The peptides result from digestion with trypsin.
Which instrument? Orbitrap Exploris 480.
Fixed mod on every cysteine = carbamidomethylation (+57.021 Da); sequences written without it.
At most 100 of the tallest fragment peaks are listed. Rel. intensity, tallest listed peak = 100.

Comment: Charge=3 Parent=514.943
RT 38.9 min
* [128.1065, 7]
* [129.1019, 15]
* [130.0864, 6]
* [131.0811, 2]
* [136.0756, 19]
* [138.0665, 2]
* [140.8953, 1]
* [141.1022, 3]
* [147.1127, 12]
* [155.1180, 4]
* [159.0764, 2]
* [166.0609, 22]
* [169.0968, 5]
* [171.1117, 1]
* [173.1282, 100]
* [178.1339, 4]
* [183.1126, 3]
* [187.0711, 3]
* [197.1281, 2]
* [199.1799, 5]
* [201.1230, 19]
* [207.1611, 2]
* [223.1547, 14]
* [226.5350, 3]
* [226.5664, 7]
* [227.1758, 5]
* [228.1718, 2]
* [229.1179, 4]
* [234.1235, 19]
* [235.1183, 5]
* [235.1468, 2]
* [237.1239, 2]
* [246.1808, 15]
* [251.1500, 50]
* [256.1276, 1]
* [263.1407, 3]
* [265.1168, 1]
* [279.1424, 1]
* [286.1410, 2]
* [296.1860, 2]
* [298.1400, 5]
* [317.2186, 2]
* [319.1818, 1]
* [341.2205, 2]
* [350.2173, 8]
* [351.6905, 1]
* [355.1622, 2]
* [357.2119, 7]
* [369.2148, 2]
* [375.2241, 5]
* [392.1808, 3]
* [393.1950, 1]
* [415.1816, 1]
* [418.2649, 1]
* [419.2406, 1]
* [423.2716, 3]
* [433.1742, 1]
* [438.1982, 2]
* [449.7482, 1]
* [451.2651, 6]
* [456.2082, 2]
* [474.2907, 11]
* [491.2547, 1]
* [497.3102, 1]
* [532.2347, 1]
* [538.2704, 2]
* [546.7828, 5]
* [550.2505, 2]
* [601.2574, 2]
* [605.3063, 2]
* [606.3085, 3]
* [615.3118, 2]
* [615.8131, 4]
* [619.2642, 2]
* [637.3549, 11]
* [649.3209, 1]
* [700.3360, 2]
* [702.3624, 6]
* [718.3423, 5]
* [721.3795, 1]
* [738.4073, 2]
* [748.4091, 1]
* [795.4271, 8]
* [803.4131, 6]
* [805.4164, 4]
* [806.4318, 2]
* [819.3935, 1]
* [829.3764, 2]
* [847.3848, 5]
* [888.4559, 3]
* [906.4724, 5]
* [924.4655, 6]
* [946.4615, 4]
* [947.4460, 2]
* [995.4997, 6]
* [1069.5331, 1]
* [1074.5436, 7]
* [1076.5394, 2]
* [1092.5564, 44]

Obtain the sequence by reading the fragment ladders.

Precursor m/z 514.943, charge 3+, neutral mass 1541.807 Da.

The y ions, taken from the C-terminus, build up from water plus a proton (19.018):
y1 147.1127: +128.0949 = K
y2 246.1808: +99.0681 = V
y3 375.2241: +129.0433 = E
y4 474.2907: +99.0666 = V
y5 637.3549: +163.0642 = Y
y6 738.4073: +101.0524 = T
y7 795.4271: +57.0198 = G
y8 924.4655: +129.0384 = E
y9 995.4997: +71.0342 = A
y10 1092.5564: +97.0567 = P
MH+ minus the last y ion: 450.26 = residues not identified by this step

b-ion ladder, read starting at the N-terminus, from a single proton (1.007):
b2 201.1230: +200.1157 = a mass that would fit L/I + S, or T + V
b4 451.2651: +250.1421 = a mass that would fit H + L/I
b 805.4164: +354.1513 = residues not identified by this step
b 906.4724: +101.0560 = T
b 1069.5331: +163.0607 = Y

These steps get as far as {200.1157}{250.1421}PAEGTYVEVK, leaving the gaps open.

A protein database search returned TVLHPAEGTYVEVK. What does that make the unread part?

200.1157: TV, 200.116 by calculation
250.1421: LH, 250.143 by calculation
Its calculated mass is 1541.809 Da, and the precursor gives 1541.807.

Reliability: 99%
Interpreted peaks:
129.10 y1-H2O
130.09 y1-NH3
131.08 GT-CO internal
136.08 imm. Y
141.10 PA-CO internal
147.11 y1
159.08 GT internal
169.10 PA internal
173.13 a2
183.11 b2-H2O
187.07 EG internal
201.12 b2
223.15 LH-CO internal
228.17 y2-H2O
229.12 VE internal
235.12 HP internal
237.12 TY-CO internal
246.18 y2
251.15 LH internal
263.14 YV internal
265.12 TY internal
298.14 PAE internal
319.18 y5++
350.22 VLH internal
355.16 PAEG internal
357.21 y3-H2O
375.22 y3
392.18 YVE internal
419.24 LHPA internal
423.27 a4
451.27 b4
456.21 PAEGT internal
474.29 y4
538.27 y10-NH3++
546.78 y10++
606.31 y11-H2O++
615.31 y11++
637.35 y5
649.32 b12++
721.38 y13++
738.41 y6
795.43 y7
805.42 b8
888.46 b9-H2O
906.47 b9
924.47 y8
995.50 y9
1069.53 b10
1074.54 y10-H2O
1092.56 y10